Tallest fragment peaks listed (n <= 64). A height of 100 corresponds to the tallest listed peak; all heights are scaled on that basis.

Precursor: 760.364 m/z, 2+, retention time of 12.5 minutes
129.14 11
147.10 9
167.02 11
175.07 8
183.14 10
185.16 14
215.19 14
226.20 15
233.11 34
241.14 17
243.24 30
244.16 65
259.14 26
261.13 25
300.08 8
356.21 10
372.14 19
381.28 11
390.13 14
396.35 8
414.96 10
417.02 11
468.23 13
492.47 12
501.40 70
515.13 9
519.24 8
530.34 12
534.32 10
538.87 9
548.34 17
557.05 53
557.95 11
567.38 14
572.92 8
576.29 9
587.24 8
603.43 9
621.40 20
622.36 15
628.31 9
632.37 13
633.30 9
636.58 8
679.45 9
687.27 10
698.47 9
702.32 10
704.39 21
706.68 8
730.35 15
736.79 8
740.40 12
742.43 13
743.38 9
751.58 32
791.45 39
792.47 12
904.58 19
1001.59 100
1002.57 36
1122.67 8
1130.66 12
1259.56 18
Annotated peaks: [(147.10, "y(1)"), (244.16, "y(2)"), (381.28, "y(3)"), (468.23, "y(4)"), (567.38, "y(5)"), (704.39, "y(6)"), (791.45, "y(7)"), (396.35, "y(7)++"), (904.58, "y(8)"), (1001.59, "y(9)"), (501.40, "y(9)++"), (1130.66, "y(10)"), (261.13, "b(2)"), (390.13, "b(3)"), (519.24, "b(4)"), (129.14, "y(1)-H2O"), (226.20, "y(2)-H2O"), (557.05, "y(10)-H2O++"), (243.24, "b(2)-H2O"), (372.14, "b(3)-H2O"), (1122.67, "b(10)-NH3"), (233.11, "a(2)"), (1259.56, "y(11) or b(11)-NH3"), (751.58, "prec-H2O++"), (792.47, "y(7) M+1"), (1002.57, "y(9) M+1")]
Putative peptide: EMEEPISHVSHPK
Probability: 0.99
Chemical formula: C65H102N18O22S | Calculated monoisotopic mass: 1518.7137 Da | Share of listed intensity explained: 62% | Protein: V-set and immunoglobulin domain-containing protein 1 (Vsig1, B7ZN70) | Organism: Mus musculus

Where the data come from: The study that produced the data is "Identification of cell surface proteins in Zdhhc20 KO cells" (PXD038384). Organism: Mus musculus. Cell surface proteins biotinylated with Sulfo-NHS-SS-biotin and enriched, then digested; about 1 µg loaded on Evotips and separated on an Evosep One (15 cm column, 44 min) coupled to an Orbitrap Fusion Lumos, positive mode, with ion trap CID MS2. Experimental condition: material: pancreatic cancer cells; genotype: wild type (parental); extract: cell surface biotinylation enrichment. Digested with trypsin. MS/MS on Orbitrap Fusion Lumos, fragmentation by HCD. Fragment masses are of low resolution, good to about 0.5 m/z.